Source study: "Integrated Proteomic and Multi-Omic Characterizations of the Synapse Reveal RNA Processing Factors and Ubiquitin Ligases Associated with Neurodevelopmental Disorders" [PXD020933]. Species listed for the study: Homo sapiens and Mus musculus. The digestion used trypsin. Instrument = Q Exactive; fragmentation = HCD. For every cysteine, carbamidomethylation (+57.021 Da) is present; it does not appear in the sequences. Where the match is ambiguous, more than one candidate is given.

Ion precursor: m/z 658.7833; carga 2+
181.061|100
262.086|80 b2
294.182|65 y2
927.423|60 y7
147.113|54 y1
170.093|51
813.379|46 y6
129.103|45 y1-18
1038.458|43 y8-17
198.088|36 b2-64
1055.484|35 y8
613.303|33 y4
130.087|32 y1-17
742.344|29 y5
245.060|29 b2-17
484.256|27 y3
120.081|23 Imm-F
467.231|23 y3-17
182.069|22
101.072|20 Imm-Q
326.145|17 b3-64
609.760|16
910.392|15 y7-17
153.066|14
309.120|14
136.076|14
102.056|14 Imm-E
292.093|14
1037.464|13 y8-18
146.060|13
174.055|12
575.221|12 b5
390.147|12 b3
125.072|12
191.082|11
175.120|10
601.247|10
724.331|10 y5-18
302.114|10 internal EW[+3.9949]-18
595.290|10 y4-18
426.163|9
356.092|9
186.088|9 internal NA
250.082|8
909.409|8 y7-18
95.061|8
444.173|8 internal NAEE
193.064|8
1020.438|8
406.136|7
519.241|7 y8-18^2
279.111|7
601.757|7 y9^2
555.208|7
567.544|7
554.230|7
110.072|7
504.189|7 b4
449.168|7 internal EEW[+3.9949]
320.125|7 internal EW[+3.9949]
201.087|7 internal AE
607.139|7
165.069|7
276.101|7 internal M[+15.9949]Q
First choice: NM[+15.9949]QNAEEW[+3.9949]FK (90%)
PTMs: oxidation on M2 and oxidation to kynurenine on W8
Elemental formula: C56H81N15O20S
Monoisotopic mass: 1315.5503 Da
Precursor error: +1.3 ppm
Share of listed intensity explained: 67%
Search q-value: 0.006
Measured neutral mass: 1315.552 Da
Order taken from the database: none